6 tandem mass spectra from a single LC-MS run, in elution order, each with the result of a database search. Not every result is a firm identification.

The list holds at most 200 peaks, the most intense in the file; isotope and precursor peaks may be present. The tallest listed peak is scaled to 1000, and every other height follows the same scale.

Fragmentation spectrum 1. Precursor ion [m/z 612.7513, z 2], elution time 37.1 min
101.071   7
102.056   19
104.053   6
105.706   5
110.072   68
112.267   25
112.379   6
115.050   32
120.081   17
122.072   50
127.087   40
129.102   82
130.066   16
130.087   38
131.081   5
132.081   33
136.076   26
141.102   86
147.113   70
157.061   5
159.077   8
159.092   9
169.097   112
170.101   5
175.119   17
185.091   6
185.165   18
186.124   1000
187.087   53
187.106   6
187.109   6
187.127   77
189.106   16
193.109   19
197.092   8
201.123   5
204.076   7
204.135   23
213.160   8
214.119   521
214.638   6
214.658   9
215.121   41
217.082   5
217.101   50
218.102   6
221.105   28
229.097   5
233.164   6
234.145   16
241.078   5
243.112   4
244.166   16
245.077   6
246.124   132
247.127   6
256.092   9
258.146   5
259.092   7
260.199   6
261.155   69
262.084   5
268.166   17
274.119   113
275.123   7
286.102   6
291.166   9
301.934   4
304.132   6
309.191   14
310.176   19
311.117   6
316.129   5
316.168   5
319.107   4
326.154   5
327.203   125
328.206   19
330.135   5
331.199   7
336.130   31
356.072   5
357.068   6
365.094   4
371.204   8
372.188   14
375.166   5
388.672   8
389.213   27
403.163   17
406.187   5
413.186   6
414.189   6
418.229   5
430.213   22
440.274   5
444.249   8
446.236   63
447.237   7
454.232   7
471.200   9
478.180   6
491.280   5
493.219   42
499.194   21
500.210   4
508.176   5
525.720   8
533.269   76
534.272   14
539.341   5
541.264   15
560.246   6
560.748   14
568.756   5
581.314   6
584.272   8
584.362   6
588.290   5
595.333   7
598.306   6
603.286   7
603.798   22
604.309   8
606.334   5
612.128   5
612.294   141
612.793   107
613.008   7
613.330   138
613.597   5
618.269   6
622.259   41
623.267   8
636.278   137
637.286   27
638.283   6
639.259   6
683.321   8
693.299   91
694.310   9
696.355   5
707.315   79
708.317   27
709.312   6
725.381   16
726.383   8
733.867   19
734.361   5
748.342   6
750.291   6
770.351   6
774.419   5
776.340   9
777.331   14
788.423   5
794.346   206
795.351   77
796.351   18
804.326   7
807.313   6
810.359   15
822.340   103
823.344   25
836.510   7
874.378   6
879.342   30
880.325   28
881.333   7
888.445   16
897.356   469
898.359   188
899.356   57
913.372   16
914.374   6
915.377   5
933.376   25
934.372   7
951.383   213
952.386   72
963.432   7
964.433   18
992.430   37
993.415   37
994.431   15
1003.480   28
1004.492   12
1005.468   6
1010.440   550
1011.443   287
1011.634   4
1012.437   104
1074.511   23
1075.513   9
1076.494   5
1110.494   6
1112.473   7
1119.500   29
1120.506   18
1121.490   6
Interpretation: SWEEAESQCR
Estimated confidence: 90%
Matched intensity: 13%; Taxon: Mus musculus; Observed mass: 1223.488 Da; Order not shown by the fragments: S1-W2, Q8-C9
Peaks accounted for: 101.07 is Imm-Q, 102.06 is Imm-E, 159.09 is Imm-W, 175.12 is y1, 246.12 is a2, 247.13 is a2 13C, 274.12 is b2, 275.12 is b2 13C, 375.17 is a3, 403.16 is b3, 406.19 is y3, 493.22 is y4, 622.26 is y5, 623.27 is y5 13C, 693.30 is y6, 804.33 is y7-18, 822.34 is y7, 823.34 is y7 13C, 933.38 is y8-18, 934.37 is y8-18 13C, 951.38 is y8, 952.39 is y8 13C
Further peaks fit a co-eluting peptide: NVLCSACSGQGGK, 2+, precursor 612.28. Ions: 147.11 is y1, 204.14 is y2, 214.12 is b2, 261.16 is y3, 327.20 is b3, 389.21 is y4, 430.21 is b4, 446.24 is y5, 533.27 is y6, 636.28 is y7, 707.32 is y8, 794.35 is y9, 897.36 is y10, 1010.44 is y11

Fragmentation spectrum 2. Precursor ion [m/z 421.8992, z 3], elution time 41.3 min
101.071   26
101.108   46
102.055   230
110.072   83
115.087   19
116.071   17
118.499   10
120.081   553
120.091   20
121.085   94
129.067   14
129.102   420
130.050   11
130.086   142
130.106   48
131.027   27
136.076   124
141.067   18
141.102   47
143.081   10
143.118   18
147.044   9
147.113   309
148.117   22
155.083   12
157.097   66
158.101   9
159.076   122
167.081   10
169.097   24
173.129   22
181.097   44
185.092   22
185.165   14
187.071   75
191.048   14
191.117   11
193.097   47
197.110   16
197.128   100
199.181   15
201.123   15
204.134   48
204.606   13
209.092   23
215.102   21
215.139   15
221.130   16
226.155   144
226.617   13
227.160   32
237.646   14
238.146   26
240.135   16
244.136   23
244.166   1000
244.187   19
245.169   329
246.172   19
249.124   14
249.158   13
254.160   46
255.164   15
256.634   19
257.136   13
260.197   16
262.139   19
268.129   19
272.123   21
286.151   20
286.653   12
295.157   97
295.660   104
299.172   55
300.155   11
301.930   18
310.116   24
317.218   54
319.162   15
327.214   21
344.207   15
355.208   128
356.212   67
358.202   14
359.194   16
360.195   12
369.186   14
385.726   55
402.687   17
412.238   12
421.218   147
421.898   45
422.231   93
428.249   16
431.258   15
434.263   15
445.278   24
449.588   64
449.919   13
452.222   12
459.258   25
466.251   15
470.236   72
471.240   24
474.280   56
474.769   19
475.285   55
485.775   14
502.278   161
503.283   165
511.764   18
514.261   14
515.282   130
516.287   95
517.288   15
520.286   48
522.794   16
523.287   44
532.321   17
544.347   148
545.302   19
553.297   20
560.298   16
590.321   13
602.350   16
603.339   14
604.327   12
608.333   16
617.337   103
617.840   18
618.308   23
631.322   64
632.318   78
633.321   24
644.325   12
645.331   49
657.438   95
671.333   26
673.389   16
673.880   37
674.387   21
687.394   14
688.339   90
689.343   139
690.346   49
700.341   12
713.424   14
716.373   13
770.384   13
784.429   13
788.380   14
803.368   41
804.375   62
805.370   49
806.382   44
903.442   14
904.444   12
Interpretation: TALSTISDNTIK
Estimated confidence: 65%
Observed mass: 1262.676 Da
Peaks accounted for: 101.11 is Imm-K, 129.10 is y1-18, 130.09 is y1-17, 130.11 is y1-18 13C, 147.11 is y1, 148.12 is y1 13C, 155.08 is b2-18, 238.15 is y4(2+), 260.20 is y2, 295.66 is y5(2+), 421.90 is p(3+), 903.44 is b9, 904.44 is b9 13C
Further peaks fit a co-eluting peptide: DPRTFEGVDPK, 3+, precursor 420.88. Ions: 244.17 is y2, 359.19 is y3, 369.19 is b3, 470.24 is b4, 515.28 is y5, 644.33 is y6, 803.37 is b7

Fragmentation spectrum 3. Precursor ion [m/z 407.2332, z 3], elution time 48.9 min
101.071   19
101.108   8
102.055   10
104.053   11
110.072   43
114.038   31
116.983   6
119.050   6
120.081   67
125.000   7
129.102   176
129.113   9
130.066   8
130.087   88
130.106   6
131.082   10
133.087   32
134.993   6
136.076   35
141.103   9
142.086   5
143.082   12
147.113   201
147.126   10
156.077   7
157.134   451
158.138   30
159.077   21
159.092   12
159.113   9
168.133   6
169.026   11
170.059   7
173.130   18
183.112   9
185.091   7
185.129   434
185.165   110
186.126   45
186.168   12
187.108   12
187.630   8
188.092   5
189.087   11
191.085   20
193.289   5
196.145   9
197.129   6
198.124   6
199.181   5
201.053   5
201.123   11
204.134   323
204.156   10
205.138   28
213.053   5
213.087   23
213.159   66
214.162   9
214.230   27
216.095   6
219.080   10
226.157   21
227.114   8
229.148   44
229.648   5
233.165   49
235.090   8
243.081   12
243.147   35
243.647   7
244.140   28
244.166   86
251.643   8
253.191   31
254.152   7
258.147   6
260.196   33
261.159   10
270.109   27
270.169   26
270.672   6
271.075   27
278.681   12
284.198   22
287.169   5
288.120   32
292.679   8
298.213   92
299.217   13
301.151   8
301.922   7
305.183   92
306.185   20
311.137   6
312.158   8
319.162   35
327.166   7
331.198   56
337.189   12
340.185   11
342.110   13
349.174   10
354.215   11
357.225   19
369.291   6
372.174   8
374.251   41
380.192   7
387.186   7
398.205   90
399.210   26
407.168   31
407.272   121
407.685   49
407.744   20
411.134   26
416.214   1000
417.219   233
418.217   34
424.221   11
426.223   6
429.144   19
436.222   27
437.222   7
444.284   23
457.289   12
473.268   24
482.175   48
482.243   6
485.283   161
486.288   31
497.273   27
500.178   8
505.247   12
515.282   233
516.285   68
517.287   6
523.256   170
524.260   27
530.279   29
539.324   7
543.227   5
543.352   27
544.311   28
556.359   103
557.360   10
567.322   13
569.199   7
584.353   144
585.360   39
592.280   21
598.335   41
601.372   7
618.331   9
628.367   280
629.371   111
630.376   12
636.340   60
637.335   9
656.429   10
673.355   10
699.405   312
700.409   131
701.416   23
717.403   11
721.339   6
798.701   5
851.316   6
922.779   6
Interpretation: SRIQVLSMTGK
Estimated confidence: 99%
Matched intensity: 26%; Taxon: Mus musculus; Observed mass: 1218.678 Da; Order not shown by the fragments: S1-R2
Peaks accounted for: 101.07 is Imm-Q, 101.11 is Imm-K, 104.05 is Imm-M, 129.10 is y1-18, 129.11 is Imm-R, 130.09 is y1-17, 147.11 is y1, 186.13 is y2-18, 187.11 is y2-17, 204.13 is y2, 205.14 is y2 13C, 227.11 is b2-17, 243.15 is b4(2+), 243.65 is b4(2+) 13C, 244.14 is b2, 287.17 is y3-18, 292.68 is b5(2+), 305.18 is y3, 306.19 is y3 13C, 357.23 is b3, 436.22 is y4, 437.22 is y4 13C, 457.29 is a4, 485.28 is b4, 486.29 is b4 13C, 505.25 is y5-18, 523.26 is y5, 524.26 is y5 13C, 556.36 is a5, 557.36 is a5 13C, 567.32 is b5-17, 584.35 is b5, 585.36 is b5 13C, 618.33 is y6-18, 636.34 is y6, 717.40 is y7-18

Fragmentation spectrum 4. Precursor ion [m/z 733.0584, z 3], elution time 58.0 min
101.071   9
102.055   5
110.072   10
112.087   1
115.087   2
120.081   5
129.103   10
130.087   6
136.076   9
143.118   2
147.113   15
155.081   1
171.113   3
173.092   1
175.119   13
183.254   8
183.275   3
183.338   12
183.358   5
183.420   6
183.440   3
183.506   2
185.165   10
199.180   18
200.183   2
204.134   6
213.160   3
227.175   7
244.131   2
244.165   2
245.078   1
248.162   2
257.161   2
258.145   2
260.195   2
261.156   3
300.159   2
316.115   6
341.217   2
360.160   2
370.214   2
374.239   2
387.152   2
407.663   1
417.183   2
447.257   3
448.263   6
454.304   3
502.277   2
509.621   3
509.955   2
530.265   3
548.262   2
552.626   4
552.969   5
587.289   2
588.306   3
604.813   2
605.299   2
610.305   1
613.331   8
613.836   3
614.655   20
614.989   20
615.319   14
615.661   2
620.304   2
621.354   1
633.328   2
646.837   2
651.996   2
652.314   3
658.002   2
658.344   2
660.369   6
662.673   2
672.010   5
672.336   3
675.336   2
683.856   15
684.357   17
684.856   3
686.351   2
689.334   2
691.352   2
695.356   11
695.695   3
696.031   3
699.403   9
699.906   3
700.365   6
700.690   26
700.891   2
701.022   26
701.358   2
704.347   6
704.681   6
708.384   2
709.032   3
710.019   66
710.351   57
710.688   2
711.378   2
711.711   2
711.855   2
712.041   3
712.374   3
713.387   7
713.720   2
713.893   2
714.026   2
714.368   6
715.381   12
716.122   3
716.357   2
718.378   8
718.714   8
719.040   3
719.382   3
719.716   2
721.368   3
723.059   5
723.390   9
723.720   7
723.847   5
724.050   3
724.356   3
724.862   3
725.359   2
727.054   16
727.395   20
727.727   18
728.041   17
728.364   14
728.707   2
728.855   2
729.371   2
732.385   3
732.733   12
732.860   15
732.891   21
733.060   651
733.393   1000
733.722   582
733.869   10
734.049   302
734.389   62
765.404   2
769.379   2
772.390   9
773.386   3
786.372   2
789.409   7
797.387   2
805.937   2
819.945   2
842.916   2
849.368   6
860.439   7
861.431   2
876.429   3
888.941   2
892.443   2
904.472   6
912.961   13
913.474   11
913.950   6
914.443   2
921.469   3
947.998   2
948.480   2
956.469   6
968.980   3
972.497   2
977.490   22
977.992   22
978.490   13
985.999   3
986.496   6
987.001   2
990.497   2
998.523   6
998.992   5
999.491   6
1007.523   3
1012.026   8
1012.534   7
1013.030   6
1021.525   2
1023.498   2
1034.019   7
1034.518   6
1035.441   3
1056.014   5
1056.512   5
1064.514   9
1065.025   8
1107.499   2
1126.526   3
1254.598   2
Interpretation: LLEGEEERLRLSPSPTSQR
Estimated confidence: 99%
Matched intensity: 67%; Taxon: Mus musculus; Observed mass: 2196.153 Da; Order not shown by the fragments: G4-E7, L9-R10, L11-S12, P15-T16
Peaks accounted for: 101.07 is Imm-Q, 102.06 is Imm-E, 112.09 is Imm-R-17, 175.12 is y1, 199.18 is a2, 200.18 is a2 13C, 227.18 is b2, 316.12 is int. EGE, 588.31 is y5, 604.81 is b10-17(2+), 613.33 is b10(2+), 613.84 is b10(2+) 13C, 614.66 is y16(3+), 614.99 is y16(3+) 13C, 615.32 is y16(3+) 13C2, 621.35 is y11(2+), 675.34 is y6, 699.40 is y12(2+), 699.91 is y12(2+) 13C, 713.39 is b12(2+), 713.89 is b12(2+) 13C, 727.05 is p-18(3+), 733.06 is p(3+), 733.39 is p(3+) 13C, 733.72 is p(3+) 13C2, 772.39 is y7, 904.47 is b16(2+), 912.96 is y16-17(2+), 921.47 is y16(2+), 948.00 is b17(2+), 956.47 is b8, 972.50 is y9, 977.49 is y17-17(2+), 977.99 is y17-17(2+) 13C, 978.49 is y17-17(2+) 13C2, 986.00 is y17(2+), 1012.03 is b18(2+), 1012.53 is b18(2+) 13C, 1013.03 is b18(2+) 13C2, 1034.02 is y18-17(2+), 1034.52 is y18-17(2+) 13C

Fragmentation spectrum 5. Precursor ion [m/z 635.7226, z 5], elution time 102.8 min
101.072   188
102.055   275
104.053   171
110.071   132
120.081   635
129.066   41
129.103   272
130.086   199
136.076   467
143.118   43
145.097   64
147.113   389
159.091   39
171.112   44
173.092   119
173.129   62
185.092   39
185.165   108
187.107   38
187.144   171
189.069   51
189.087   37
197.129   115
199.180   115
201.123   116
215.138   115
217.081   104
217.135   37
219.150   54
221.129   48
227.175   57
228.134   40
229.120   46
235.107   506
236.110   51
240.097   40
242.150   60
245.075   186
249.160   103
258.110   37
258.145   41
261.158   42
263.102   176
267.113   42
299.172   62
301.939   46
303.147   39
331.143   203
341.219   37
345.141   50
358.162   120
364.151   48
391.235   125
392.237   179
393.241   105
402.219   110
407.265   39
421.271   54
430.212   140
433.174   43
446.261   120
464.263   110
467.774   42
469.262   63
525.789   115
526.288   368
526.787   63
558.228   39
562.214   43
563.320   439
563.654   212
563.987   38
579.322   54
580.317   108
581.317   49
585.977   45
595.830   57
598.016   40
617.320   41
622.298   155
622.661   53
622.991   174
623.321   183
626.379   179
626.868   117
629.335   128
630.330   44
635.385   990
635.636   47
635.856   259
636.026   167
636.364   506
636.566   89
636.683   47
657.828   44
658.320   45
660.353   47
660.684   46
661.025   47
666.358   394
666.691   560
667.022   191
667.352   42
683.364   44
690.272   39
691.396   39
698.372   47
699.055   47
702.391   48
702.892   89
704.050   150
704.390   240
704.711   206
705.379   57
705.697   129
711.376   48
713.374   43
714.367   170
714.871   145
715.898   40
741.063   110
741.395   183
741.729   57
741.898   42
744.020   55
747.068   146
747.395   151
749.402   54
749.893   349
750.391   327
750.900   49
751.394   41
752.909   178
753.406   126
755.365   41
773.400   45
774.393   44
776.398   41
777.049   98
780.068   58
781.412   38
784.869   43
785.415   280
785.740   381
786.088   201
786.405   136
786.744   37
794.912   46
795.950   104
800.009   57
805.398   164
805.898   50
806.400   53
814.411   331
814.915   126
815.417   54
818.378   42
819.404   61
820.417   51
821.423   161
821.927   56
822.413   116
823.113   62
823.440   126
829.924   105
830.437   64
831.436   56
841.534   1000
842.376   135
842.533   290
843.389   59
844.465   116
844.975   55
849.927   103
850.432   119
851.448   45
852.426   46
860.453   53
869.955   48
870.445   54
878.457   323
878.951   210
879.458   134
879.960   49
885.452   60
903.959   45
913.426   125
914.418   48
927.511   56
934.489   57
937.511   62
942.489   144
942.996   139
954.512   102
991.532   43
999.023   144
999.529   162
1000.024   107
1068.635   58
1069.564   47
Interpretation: DFTSEQIDEILQNHTEIVFARTSPQQK
Estimated confidence: 90%
Matched intensity: 30%; Taxon: Mus musculus; Observed mass: 3173.577 Da; Order not shown by the fragments: D1-F2, S4-Q6, E16-A20, R21-Q26
Peaks accounted for: 101.07 is Imm-Q, 102.06 is Imm-E, 110.07 is Imm-H, 120.08 is Imm-F, 129.10 is y1-18, 130.09 is y1-17, 147.11 is y1, 235.11 is a2, 236.11 is a2 13C, 258.15 is y2-17, 263.10 is b2, 345.14 is int. SEQ, 358.16 is int. IDE, 364.15 is b3, 433.17 is b4-18, 562.21 is b5-18, 585.98 is y15(3+), 666.36 is y17(3+), 666.69 is y17(3+) 13C, 667.02 is y17(3+) 13C2, 667.35 is y17(3+) 13C3, 690.27 is b6-18, 702.39 is y12(2+), 704.05 is y18(3+), 704.39 is y18(3+) 13C, 747.07 is y19(3+), 752.91 is y13(2+), 753.41 is y13(2+) 13C, 785.42 is y20(3+), 821.42 is y14(2+), 821.93 is y14(2+) 13C, 823.11 is y21(3+), 844.47 is y7, 869.96 is y15-17(2+), 878.46 is y15(2+), 878.95 is y15(2+) 13C, 879.46 is y15(2+) 13C2, 879.96 is y15(2+) 13C3, 942.49 is y16(2+), 943.00 is y16(2+) 13C, 999.02 is y17(2+), 999.53 is y17(2+) 13C, 1000.02 is y17(2+) 13C2

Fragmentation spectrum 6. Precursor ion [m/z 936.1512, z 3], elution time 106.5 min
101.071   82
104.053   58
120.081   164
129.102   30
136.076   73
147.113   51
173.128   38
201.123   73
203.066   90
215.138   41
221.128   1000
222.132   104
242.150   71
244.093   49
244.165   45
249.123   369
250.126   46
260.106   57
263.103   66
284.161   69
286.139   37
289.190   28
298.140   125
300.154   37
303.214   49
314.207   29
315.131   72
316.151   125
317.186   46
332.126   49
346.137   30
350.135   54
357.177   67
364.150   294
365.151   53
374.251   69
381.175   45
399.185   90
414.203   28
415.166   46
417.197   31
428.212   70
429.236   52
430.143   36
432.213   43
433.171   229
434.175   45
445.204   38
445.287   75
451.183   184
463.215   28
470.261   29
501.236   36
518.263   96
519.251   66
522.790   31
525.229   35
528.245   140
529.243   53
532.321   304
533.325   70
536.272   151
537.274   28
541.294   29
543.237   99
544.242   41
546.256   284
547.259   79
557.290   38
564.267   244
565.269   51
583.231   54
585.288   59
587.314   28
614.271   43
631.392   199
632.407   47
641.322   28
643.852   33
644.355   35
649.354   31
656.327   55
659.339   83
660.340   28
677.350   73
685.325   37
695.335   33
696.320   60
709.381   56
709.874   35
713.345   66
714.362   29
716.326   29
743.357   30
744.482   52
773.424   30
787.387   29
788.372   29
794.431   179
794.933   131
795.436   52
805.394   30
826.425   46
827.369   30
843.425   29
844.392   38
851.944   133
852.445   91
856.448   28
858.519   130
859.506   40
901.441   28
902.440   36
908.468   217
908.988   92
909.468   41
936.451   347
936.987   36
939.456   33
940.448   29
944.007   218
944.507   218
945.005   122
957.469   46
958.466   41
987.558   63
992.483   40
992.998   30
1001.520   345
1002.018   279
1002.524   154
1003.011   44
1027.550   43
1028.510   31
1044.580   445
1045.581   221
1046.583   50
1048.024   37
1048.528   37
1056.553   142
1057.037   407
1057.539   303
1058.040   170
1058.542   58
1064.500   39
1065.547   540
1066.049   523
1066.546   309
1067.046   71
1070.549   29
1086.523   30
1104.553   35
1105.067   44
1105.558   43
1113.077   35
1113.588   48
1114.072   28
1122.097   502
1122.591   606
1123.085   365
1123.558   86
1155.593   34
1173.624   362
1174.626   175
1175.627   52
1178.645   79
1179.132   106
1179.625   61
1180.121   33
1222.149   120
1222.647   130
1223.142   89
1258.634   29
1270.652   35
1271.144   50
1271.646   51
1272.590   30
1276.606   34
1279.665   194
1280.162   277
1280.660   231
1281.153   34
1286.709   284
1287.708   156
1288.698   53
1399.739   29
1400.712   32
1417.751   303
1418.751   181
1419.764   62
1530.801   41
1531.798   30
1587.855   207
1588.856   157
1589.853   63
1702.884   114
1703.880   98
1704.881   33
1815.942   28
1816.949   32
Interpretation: TFDSLIQDALDGLMLEGENIVSAARK
Estimated confidence: 99%
Matched intensity: 79%; Observed mass: 2805.432 Da; Order not shown by the fragments: T1-F2, A9-L10, N19-I20
Peaks accounted for: 101.07 is Imm-Q, 104.05 is Imm-M, 120.08 is Imm-F, 129.10 is y1-18, 147.11 is y1, 173.13 is int. SL-28, 201.12 is int. SL, 203.07 is int. DS, 221.13 is a2, 222.13 is a2 13C, 242.15 is int. IQ, 244.09 is int. QD, 249.12 is b2, 250.13 is b2 13C, 263.10 is int. FD, 286.14 is int. LDG, 298.14 is int. DSL-18, 300.15 is int. DAL, 303.21 is y2, 314.21 is int. SLI, 315.13 is int. QDA, 316.15 is int. DSL, 332.13 is int. FDS-18, 346.14 is b3-18, 350.14 is int. FDS, 357.18 is int. IQD, 364.15 is b3, 365.15 is b3 13C, 374.25 is y3, 428.21 is int. IQDA, 429.24 is int. DSLI, 433.17 is b4-18, 434.18 is b4-18 13C, 445.29 is y4, 451.18 is b4, 470.26 is int. LIQD, 522.79 is y10(2+), 532.32 is y5, 533.33 is y5 13C, 536.27 is a5, 537.27 is a5 13C, 546.26 is b5-18, 547.26 is b5-18 13C, 564.27 is b5, 565.27 is b5 13C, 587.31 is y11(2+), 631.39 is y6, 643.85 is y12(2+), 644.36 is y12(2+) 13C, 649.35 is a6, 659.34 is b6-18, 660.34 is b6-18 13C, 677.35 is b6, 709.38 is y13(2+), 794.43 is y15(2+), 794.93 is y15(2+) 13C, 795.44 is y15(2+) 13C2, 843.43 is y16-17(2+), 851.94 is y16(2+), 852.45 is y16(2+) 13C, 858.52 is y8, 944.01 is y18(2+), 944.51 is y18(2+) 13C, 945.01 is y18(2+) 13C2, 987.56 is y9, 993.00 is y19-17(2+), 1001.52 is y19(2+), 1002.02 is y19(2+) 13C, 1002.52 is y19(2+) 13C2, 1027.55 is y10-17, 1044.58 is y10, 1045.58 is y10 13C, 1046.58 is y10 13C2, 1057.04 is y20-17(2+), 1057.54 is y20-17(2+) 13C, 1058.04 is y20-17(2+) 13C2, 1058.54 is y20-17(2+) 13C3, 1065.55 is y20(2+), 1066.05 is y20(2+) 13C, 1066.55 is y20(2+) 13C2, 1067.05 is y20(2+) 13C3, 1104.55 is b10, 1105.56 is b10 13C, 1113.08 is y21-18(2+), 1113.59 is y21-18(2+) 13C, 1122.10 is y21(2+), 1122.59 is y21(2+) 13C, 1123.09 is y21(2+) 13C2, 1173.62 is y11, 1174.63 is y11 13C, 1175.63 is y11 13C2, 1222.15 is y23(2+), 1222.65 is y23(2+) 13C, 1223.14 is y23(2+) 13C2, 1270.65 is y24-18(2+), 1271.14 is y24-18(2+) 13C, 1271.65 is y24-18(2+) 13C2, 1276.61 is b12, 1279.67 is y24(2+), 1280.16 is y24(2+) 13C, 1280.66 is y24(2+) 13C2, 1281.15 is y24(2+) 13C3, 1286.71 is y12, 1287.71 is y12 13C, 1399.74 is y13-18, 1400.71 is y13-17, 1417.75 is y13, 1418.75 is y13 13C, 1419.76 is y13 13C2, 1587.86 is y15, 1588.86 is y15 13C, 1589.85 is y15 13C2, 1702.88 is y16, 1703.88 is y16 13C, 1704.88 is y16 13C2

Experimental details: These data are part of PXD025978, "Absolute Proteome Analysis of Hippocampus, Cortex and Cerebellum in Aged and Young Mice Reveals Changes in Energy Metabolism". Species sampled: Mus musculus. The peptides result from digestion with trypsin. For these measurements the instrument was Q Exactive HF and fragmentation was done by HCD.